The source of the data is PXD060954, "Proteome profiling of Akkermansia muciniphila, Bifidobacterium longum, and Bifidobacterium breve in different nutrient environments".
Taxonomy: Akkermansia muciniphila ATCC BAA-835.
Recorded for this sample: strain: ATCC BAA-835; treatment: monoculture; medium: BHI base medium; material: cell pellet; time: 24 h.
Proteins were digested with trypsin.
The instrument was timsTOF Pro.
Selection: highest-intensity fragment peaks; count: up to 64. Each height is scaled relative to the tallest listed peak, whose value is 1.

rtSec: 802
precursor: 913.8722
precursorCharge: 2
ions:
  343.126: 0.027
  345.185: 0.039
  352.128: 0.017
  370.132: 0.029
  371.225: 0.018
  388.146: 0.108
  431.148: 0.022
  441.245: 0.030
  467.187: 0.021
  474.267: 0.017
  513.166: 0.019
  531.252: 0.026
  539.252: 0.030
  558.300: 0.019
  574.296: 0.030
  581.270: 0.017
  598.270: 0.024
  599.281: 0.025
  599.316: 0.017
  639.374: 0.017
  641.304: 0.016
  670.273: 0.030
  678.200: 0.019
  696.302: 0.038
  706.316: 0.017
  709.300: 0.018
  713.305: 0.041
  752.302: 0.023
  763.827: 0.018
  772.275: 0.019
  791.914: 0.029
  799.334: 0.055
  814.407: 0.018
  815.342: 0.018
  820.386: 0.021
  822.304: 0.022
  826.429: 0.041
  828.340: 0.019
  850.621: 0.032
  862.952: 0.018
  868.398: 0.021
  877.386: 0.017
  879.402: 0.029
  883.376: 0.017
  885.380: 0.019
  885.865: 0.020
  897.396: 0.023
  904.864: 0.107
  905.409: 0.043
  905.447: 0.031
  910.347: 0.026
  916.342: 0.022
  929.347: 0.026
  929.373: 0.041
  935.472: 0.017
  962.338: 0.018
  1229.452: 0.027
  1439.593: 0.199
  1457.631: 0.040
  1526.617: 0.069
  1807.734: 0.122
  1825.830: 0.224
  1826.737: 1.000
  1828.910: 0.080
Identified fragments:
ion	m/z
y5	670.273
y6	799.334
y10	1229.452
y12	1439.593
y13	1526.617
y13^2	763.827
y16^2	885.380
b5	388.146
b8	713.305
b9	828.340
y7-H2O	910.347
b5-H2O	370.132
b6-H2O	467.187
prec-H2O^2	904.864
prec	1826.737
Assignment: GGADSPLDDAEEEC[Carbamidomethyl]YAK
Reliability: 99%
Elemental formula: C74H111N19O33S
Bonds covered: 8 of 16
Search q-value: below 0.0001
Source protein: Cell divisionFtsK/SpoIIIE (Amuc_2076, B2UPB4)
Position in protein: 747-763
Organism: Akkermansia muciniphila
Stretches of unproven order: G2-D4, P6-L7, A10-E11, E13-K17